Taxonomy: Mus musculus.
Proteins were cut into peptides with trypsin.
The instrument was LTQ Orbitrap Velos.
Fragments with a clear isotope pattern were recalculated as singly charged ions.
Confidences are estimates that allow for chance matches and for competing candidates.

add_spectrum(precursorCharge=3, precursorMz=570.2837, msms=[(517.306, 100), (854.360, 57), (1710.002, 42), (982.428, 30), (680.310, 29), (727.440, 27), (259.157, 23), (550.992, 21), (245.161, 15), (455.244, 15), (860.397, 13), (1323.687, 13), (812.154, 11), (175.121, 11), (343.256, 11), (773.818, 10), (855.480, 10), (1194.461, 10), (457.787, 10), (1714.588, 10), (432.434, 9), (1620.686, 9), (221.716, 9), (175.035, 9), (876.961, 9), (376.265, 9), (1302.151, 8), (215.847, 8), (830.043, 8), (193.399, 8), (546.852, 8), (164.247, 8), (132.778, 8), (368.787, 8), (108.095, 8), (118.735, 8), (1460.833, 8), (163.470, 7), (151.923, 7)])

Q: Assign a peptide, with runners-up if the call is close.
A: [TMT6plex]-IC[Propionamide]PLQC[Propionamide]TC[Propionamide]TER, probability 99%

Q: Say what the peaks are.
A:
- y1, 175.121
- b1, 343.256
- b2, 517.306
- y5, 680.310
- b4, 727.440
- y6, 854.360
- y7, 982.428